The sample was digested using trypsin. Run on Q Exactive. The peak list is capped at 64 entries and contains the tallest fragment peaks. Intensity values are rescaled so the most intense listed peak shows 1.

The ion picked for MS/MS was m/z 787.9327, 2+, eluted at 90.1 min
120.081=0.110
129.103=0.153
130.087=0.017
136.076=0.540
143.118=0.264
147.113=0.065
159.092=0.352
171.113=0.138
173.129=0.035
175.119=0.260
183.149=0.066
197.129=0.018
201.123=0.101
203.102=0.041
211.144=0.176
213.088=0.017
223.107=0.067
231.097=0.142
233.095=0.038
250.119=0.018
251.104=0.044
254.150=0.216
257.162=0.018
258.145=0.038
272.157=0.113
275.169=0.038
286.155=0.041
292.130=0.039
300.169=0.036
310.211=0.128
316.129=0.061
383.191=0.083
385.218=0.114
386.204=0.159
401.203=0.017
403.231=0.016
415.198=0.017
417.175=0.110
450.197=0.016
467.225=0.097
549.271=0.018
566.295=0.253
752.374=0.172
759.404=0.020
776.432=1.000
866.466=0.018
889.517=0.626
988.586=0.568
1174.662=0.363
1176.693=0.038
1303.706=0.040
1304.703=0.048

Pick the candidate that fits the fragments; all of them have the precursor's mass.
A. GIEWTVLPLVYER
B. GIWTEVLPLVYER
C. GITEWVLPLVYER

C (GITEWVLPLVYER). How many b and y ions does each candidate match? 7 for A, 7 for B and 10 for C.

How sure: near certain, 99%
What each peak is:
y1+	175.119
y3+	467.225
y4+	566.295
y6+	776.432
y7+	889.517
y8+	988.586
y9+	1174.662
y10+	1303.706
b2+	171.113
b4+	401.203
y3-NH3+	450.197
y4-NH3+	549.271
y6-NH3+	759.404
b3-H2O+	254.150
b4-H2O+	383.191
a2+	143.118
int. LP-CO	183.149
int. TE-CO	203.102
int. LP	211.144
int. TE-H2O	213.088
int. TE	231.097
int. WV	286.155
int. VLP	310.211
int. EW	316.129
int. EWV	415.198
int. TEW	417.175
imm Y	136.076
imm W	159.092
y10+ isotope	1304.703